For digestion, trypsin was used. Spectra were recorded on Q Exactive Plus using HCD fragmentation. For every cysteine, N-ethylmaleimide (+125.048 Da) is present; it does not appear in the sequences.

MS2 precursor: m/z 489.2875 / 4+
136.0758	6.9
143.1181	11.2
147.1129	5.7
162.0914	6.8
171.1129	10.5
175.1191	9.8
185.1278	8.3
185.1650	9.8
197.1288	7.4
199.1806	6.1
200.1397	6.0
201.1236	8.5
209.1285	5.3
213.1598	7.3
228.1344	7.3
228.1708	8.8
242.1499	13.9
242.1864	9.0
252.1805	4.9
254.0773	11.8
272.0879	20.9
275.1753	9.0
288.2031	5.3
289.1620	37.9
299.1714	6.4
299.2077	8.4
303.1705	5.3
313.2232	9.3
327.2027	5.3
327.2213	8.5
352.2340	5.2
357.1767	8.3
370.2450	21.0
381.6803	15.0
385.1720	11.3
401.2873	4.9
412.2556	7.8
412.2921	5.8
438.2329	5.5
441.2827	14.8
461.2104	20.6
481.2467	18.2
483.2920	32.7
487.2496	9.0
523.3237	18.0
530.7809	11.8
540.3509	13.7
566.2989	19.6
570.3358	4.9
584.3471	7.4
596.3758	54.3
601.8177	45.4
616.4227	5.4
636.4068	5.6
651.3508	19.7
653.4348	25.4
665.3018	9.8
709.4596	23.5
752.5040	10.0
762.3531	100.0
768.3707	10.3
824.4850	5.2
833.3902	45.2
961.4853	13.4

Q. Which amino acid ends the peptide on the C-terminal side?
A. Arginine, written R.

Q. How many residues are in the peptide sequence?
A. Residues: 19.

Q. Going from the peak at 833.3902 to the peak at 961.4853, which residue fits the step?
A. Here the gap is 128.0951, a match for lysine (K) with its residue mass of 128.0950.

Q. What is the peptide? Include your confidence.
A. LKIGLQVAAVKAPGFGDNR
P(correct): 95%

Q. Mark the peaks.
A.
143.1181 → int. IG-CO
171.1129 → int. IG
175.1191 → y_1
200.1397 → int. KA
228.1344 → int. QV
228.1708 → int. VK
242.1499 → int. LQ
242.1864 → b_2
289.1620 → y_2
299.1714 → int. GLQ
299.2077 → int. KIG
327.2213 → b_6 2+
370.2450 → int. AAVK
381.6803 → y_7 2+
412.2556 → int. IGLQ
412.2921 → b_4
461.2104 → y_4
481.2467 → y_9 2+
530.7809 → y_10 2+
566.2989 → y_11 2+
601.8177 → y_12 2+
636.4068 → b_6-NH3
651.3508 → y_13 2+
653.4348 → b_6
665.3018 → y_6
752.5040 → b_7
762.3531 → y_7
824.4850 → b_17-H2O 2+
833.3902 → y_8
961.4853 → y_9

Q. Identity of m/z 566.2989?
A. m/z 566.2989 is y_11 2+: the last 11 residues (AVKAPGFGDNR), charge 2+.

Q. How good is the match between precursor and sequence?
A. theoretical_mz=489.2863; error=+2.5 ppm.

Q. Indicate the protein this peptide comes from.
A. Heat shock protein 60A (Hsp60A, O02649), residues 287 to 305.